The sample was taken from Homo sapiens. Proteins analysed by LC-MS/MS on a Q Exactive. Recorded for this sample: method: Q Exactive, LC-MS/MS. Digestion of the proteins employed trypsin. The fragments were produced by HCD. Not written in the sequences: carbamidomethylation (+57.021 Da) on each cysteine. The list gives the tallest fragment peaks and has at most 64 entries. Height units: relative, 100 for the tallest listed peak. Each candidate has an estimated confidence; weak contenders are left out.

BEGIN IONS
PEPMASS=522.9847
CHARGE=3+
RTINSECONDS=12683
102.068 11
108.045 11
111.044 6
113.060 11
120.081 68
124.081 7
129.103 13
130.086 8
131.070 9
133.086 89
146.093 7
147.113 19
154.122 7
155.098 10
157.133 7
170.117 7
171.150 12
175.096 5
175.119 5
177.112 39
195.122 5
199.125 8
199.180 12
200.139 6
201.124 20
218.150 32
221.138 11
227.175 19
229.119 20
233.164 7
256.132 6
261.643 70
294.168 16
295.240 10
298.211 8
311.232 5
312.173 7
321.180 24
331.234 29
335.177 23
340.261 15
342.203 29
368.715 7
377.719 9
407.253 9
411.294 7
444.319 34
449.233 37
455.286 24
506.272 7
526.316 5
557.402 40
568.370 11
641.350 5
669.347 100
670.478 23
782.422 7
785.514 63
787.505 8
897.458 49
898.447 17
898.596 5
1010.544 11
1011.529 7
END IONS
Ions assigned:
120.081 → immonium F
129.103 → y1-H2O
130.086 → y1-NH3
147.113 → y1
195.122 → b3-H2O²⁺
199.180 → internal-IL-CO
200.139 → y2-H2O
201.124 → y2-NH3
218.150 → y2
227.175 → internal-IL
229.119 → internal-LD
261.643 → b4²⁺
294.168 → b2
298.211 → internal-LLA
331.234 → y3
335.177 → b5²⁺
340.261 → internal-ILL
342.203 → internal-LDI
407.253 → b3
411.294 → internal-LLLA
444.319 → y4
449.233 → b7²⁺
455.286 → internal-LDIL
557.402 → y5
641.350 → a5
669.347 → b5
785.514 → y7
897.458 → b7
898.596 → y8
1010.544 → b8
Peptide: RHLDFLDILLLAK (almost certain)
Modifications: none; Chemical formula: C74H123N19O18; Neutral mass: 1565.932 Da; Order not shown by the fragments: R1-H2